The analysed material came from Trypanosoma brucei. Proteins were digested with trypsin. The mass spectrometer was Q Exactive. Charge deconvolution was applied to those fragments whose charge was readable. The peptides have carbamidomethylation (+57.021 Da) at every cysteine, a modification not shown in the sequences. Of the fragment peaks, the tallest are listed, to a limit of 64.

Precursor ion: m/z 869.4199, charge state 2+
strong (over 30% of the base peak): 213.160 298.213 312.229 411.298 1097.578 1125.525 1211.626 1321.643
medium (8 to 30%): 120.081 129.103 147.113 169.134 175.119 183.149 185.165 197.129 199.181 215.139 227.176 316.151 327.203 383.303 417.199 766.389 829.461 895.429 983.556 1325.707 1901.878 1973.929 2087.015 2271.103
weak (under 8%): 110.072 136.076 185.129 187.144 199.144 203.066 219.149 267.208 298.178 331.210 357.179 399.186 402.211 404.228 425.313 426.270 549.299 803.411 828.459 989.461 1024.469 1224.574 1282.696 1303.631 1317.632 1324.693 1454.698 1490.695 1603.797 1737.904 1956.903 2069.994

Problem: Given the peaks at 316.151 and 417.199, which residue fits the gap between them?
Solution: The observed gap, 101.048, agrees with the residue mass of threonine (T), 101.048.

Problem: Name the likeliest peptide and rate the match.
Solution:
1. SDLTPVTEESFQAWK (confident)

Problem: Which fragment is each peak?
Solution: 120.08 [imm. F], 129.10 [y1-H2O+], 147.11 [y1+], 203.07 [b2+], 298.18 [internal TPV], 316.15 [b3+], 399.19 [b4-H2O+], 404.23 [y3+], 417.20 [b4+], 766.39 [y6+], 895.43 [y7+], 1024.47 [y8+], 1125.53 [y9+], 1303.63 [y11-H2O+], 1321.64 [y11+]

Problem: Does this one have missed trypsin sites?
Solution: Missed sites: 0.

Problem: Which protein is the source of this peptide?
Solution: ZC3H15/TMA46 family C-terminal domain-containing protein (Tb08.29H22.350, Q57W13), residues 145 to 159.

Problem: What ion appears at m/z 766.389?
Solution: Peak m/z 766.389 -> y6+: the last 6 residues (SFQAWK), charge 1+.